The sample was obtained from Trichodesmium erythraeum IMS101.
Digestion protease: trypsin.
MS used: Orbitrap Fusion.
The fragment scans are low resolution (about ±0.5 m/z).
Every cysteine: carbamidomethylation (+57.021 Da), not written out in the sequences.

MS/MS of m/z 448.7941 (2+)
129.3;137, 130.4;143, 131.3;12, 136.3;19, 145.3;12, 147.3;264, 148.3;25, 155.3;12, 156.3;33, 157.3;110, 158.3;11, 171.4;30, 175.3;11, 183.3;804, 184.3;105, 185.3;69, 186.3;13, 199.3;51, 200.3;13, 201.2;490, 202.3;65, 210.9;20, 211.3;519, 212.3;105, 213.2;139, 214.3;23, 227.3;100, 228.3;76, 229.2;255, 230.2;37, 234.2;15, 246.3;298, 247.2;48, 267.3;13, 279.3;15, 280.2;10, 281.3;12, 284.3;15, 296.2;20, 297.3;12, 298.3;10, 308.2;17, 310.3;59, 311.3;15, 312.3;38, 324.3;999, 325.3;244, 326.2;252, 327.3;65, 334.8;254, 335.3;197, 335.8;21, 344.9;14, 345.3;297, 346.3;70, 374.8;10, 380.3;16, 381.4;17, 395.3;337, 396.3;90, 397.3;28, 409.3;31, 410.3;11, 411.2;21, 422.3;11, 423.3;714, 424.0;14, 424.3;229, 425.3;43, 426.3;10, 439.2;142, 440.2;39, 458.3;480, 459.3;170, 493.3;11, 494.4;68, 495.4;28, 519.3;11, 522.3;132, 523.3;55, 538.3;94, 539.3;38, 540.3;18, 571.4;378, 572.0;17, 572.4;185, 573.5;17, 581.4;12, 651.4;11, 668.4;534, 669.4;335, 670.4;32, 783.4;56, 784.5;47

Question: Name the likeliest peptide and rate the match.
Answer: LDPLLVVK, probability 0.99

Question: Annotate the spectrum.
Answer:
  246.3 y_2 +VK
  345.3 y_3 +V
  458.3 y_4 +L
  571.4 y_5 +L
  668.4 y_6 +P
  334.8 y_6++
  783.4 y_7 +D
  326.2 b_3 +LDP
  439.2 b_4 +L
  201.2 a_2
  411.2 a_4
  229.2 b_2 or y_2-NH3
  440.2 b_4 M+1
  459.3 y_4 M+1

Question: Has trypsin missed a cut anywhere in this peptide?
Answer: There are none.

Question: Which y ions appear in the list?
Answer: y2, y3, y4, y5, y6 and y7.

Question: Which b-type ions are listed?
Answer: b3 and b4.

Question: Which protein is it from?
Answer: SPFH domain, Band 7 family protein (Tery_1873, Q114E5), residues 98 to 105.